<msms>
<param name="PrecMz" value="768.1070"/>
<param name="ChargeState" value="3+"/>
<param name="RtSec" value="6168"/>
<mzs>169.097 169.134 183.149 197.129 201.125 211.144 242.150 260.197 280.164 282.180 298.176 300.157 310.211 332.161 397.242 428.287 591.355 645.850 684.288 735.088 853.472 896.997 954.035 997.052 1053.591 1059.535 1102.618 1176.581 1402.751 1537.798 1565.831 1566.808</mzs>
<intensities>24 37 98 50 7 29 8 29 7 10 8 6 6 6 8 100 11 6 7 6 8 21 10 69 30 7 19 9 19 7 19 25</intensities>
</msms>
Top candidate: VPISLSIDRLEFDLLYPAIK
Confidence in the match: very likely, 90%
Modified residues: none; Intensity explained: 80%; Bonds covered: 9 of 19; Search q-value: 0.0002; Taxon: Homo sapiens; Order taken from the database: I7-L15, P17-A18, I19-K20
Fragment assignments:
m/z 169.097: PA internal
m/z 169.134: a2
m/z 183.149: PI-CO internal
m/z 197.129: b2
m/z 201.125: IS internal
m/z 211.144: PI internal
m/z 260.197: y2
m/z 280.164: PIS-H2O internal
m/z 282.180: PAI internal
m/z 298.176: PIS internal
m/z 310.211: b3
m/z 332.161: YPA internal
m/z 397.242: b4
m/z 428.287: y4
m/z 591.355: y5
m/z 735.088: y19+++
m/z 853.472: y14++
m/z 896.997: y15++
m/z 997.052: y17++
m/z 1053.591: y18++

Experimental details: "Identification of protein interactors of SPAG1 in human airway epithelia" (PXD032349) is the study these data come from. Organism(s): Homo sapiens. The protein sample was treated with trypsin for digestion. Mass spectrometer Q Exactive HF, fragmentation HCD.